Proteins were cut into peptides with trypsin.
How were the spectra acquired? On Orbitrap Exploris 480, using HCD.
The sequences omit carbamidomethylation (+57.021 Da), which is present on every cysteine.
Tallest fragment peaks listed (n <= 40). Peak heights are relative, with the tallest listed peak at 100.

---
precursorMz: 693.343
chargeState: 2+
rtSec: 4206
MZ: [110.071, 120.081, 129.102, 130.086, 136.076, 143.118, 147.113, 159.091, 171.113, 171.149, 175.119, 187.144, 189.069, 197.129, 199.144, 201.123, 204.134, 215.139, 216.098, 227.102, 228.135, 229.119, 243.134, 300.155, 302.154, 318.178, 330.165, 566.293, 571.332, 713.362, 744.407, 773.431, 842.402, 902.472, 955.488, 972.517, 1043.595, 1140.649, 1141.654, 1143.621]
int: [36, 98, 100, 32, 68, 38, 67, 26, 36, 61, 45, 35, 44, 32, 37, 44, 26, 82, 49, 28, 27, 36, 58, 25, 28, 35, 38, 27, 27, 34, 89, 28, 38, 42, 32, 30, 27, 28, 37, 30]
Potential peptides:
1. MGLEIEFTFNGK (almost certain)
PTMs: none
Intensity explained: 34%
Backbone bonds with an ion: 9 of 11
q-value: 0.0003
Precursor neutral mass: 1384.671 Da
Order not shown by the fragments: M1-G2, T8-F9
Labelled peaks: 120.081 imm(F) | 129.102 y1-H2O | 130.086 y1-NH3 | 147.113 y1 | 189.069 b2 | 204.134 y2 | 300.155 int. GLE | 302.154 b3 | 318.178 y3 | 566.293 y5 | 713.362 y6 | 842.402 y7 | 955.488 y8